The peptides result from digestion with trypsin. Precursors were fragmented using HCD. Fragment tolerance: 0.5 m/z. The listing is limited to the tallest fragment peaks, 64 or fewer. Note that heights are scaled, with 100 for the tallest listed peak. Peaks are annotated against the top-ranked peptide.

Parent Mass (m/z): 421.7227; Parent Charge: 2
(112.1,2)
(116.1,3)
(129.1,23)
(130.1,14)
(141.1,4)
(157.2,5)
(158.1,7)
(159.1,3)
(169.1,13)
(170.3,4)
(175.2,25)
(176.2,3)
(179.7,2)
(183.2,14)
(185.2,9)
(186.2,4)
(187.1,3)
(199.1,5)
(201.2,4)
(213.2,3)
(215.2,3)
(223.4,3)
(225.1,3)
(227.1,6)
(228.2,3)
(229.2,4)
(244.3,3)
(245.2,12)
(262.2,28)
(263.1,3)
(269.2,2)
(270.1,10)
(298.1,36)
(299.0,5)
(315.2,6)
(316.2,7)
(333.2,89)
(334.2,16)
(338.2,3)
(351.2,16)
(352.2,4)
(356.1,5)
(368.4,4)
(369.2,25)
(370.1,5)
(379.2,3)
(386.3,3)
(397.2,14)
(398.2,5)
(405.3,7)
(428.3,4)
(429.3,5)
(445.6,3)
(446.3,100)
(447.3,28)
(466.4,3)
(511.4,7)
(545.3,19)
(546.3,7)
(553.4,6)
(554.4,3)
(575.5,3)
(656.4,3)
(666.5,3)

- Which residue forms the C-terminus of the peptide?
  Arginine, symbol R.

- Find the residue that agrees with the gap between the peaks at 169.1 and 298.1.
  They sit 129.0 apart, and that matches glutamate (E) (residue mass 129.0).

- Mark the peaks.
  {"y1": 175.2, "y2": 262.2, "y3": 333.2, "y4": 446.3, "y5": 545.3, "b1": 112.1, "b2": 169.1, "b3": 298.1, "b4": 397.2, "y1-H2O": 157.2, "y1-NH3": 158.1, "y2-NH3": 245.2, "y3-H2O": 315.2, "y4-H2O": 428.3, "y4-NH3": 429.3, "y6-H2O": 656.4, "b4-H2O": 379.2, "a2": 141.1, "a3": 270.1, "a4": 369.2, "b4 iso1": 398.2, "y4 iso1": 447.3, "y5 iso1": 546.3}

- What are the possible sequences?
  1) [Gln->pyro-Glu]-QGEVLASR: 0.99

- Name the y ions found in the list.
  y1, y2, y3, y4 and y5.

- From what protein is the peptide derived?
  Condensin-2 complex subunit H2 (NCAPH2, Q6IBW4), residues 169 to 176.

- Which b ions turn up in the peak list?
  b1, b2, b3 and b4.

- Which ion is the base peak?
  The ion observed at m/z 446.3 is y4. It represents the last 4 residues (LASR), charge 1+.